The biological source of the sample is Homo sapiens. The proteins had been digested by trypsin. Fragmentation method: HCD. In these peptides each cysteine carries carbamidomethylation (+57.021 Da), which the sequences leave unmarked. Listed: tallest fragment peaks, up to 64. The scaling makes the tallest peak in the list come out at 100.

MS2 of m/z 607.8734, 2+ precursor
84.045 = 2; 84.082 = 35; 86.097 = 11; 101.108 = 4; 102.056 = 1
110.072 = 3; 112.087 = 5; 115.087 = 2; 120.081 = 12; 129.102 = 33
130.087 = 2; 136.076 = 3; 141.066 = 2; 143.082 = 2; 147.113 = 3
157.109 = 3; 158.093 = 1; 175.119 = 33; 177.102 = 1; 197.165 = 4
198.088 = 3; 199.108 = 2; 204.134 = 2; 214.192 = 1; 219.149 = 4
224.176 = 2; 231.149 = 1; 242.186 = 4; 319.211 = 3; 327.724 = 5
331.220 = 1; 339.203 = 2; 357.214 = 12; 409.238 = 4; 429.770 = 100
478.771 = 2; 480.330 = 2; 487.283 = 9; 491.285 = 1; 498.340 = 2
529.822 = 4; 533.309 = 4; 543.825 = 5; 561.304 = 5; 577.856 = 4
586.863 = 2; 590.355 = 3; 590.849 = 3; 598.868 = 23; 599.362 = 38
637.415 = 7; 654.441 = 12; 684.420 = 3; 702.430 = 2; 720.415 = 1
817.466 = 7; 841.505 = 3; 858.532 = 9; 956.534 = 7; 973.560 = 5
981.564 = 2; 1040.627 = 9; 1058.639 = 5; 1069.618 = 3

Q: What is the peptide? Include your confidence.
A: KLDGFPLLRR (high, 99%)

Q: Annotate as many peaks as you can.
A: y1 = 175.119; y2 = 331.220; y5 = 654.441; y5^2+ = 327.724; y7 = 858.532; y7^2+ = 429.770; y8 = 973.560; y8^2+ = 487.283; y9^2+ = 543.825; b2 = 242.186; b3 = 357.214; b5 = 561.304; b9 = 1040.627; y1-H2O = 157.109; y1-NH3 = 158.093; y5-NH3 = 637.415; y5-NH3^2+ = 319.211; y7-NH3 = 841.505; y8-NH3 = 956.534; y8-NH3^2+ = 478.771; y9-NH3 = 1069.618; b2-H2O = 224.176; b3-H2O = 339.203; a1 = 101.108; a2 = 214.192; a5 = 533.309; parent-H2O^2+ = 598.868; parent-NH3^2+ = 599.362; PLLR internal = 480.330; immonium K-NH3 = 84.082; immonium L/I = 86.097; immonium R-NH3 = 112.087; immonium F = 120.081

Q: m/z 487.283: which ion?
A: The ion y8^2+ gives the peak at m/z 487.283; it corresponds to the last 8 residues (DGFPLLRR), charge 2+.